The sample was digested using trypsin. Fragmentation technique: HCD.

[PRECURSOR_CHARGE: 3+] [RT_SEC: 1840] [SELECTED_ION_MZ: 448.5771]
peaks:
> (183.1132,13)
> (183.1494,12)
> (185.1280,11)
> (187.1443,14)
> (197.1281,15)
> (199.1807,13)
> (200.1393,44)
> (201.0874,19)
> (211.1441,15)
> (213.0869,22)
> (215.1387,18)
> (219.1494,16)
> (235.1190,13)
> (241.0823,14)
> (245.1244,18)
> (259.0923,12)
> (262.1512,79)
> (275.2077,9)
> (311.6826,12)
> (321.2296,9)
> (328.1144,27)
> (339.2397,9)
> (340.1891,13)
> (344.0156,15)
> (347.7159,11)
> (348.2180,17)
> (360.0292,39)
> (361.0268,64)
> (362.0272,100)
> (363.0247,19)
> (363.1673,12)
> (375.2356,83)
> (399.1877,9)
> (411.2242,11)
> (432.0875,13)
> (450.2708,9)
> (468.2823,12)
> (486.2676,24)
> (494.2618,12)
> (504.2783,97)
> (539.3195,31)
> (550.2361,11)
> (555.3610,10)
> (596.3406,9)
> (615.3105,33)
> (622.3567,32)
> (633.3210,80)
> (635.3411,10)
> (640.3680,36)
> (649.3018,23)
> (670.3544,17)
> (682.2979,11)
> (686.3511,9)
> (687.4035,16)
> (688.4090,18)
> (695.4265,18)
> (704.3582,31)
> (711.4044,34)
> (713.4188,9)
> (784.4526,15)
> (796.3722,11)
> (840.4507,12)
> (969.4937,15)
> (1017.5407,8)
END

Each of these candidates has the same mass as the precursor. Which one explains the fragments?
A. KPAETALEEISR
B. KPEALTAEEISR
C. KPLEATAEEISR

C

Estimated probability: 99%
Assigned peaks: 183.15: PL-CO internal | 201.09: EA internal | 211.14: PL internal | 241.08: EE-H2O internal | 245.12: y2-NH3 | 259.09: EE internal | 262.15: y2 | 311.68: b6-H2O 2+ | 321.23: b3-H2O | 339.24: b3 | 340.19: PLE internal | 375.24: y3 | 411.22: PLEA internal | 450.27: b4-H2O | 468.28: b4 | 486.27: y4-H2O | 504.28: y4 | 539.32: b5 | 615.31: y5-H2O | 622.36: b6-H2O | 633.32: y5 | 640.37: b6 | 686.35: y6-H2O | 704.36: y6 | 711.40: b7 | 840.45: b8 | 969.49: b9